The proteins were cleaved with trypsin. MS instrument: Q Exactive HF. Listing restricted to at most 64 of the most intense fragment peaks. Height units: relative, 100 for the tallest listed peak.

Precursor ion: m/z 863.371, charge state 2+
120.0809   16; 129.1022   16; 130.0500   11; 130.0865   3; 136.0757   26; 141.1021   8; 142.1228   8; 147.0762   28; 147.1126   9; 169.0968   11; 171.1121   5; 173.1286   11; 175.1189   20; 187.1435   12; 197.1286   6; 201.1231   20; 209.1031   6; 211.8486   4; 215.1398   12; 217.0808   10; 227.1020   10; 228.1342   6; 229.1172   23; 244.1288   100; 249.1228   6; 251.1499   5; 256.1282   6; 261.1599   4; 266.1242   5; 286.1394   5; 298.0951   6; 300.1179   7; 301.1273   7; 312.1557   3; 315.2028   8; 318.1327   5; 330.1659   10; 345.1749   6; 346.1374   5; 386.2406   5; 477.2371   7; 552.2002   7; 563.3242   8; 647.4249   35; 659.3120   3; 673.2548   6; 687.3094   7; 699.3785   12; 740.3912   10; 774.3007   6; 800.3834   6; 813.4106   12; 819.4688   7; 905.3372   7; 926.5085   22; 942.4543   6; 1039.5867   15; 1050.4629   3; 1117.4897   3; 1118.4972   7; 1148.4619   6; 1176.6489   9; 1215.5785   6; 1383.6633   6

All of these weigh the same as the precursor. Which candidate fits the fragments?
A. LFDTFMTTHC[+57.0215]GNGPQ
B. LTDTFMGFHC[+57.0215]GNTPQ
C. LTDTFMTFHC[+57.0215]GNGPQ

Answer: B, LTDTFMGFHC[+57.0215]GNTPQ. Match counts for b and y ions: 4 for A, 7 for B and 5 for C.

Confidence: 0.99
Fragment matches: imm. F at 120.0809 | y1-NH3 at 130.0500 | y1 at 147.0762 | a2 at 187.1435 | b2-H2O at 197.1286 | b2 at 215.1398 | y2-NH3 at 227.1020 | y2 at 244.1288 | b3-H2O at 312.1557 | b3 at 330.1659 | y3 at 345.1749 | b9 at 1050.4629 | y10 at 1148.4619